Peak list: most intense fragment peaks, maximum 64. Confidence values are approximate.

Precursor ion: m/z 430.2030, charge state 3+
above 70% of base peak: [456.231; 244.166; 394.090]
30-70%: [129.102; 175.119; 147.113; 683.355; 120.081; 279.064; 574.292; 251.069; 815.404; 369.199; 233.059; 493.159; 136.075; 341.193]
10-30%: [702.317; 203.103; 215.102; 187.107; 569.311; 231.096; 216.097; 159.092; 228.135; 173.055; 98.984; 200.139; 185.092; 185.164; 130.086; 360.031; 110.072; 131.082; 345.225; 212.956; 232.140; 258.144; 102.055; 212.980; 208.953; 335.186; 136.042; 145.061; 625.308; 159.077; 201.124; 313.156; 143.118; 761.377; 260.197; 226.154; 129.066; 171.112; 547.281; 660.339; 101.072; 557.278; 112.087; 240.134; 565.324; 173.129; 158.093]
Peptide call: M[Dioxidation]DDVINISGHR (90%)
Modified residues: dioxidation on M1; Elemental formula: C51H85N17O20S; Calculated monoisotopic mass: 1287.5877 Da; Mass error: -0.4 ppm; Backbone bonds with an ion: 8 of 10; Measured neutral mass: 1287.587 Da; Stretches of unproven order: M1-D2, G9-H10
Peak labels: 110.072 Imm-H; 112.087 Imm-R-NH3; 136.042 a1; 158.093 y1-NH3; 175.119 y1; 240.134 int. ISG-H2O; 251.069 a2; 258.144 int. ISG; 279.064 b2; 369.199 y3; 394.090 b3; 456.231 y4; 493.159 b4; 569.311 y5; 683.355 y6

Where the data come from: Sample from Bos taurus. The sample: strain: German Holstein; material: kidney cortex and medulla; medium: total mixed ration, 15% crude protein. Proteins were cut into peptides with trypsin. Instrument | Q Exactive HF.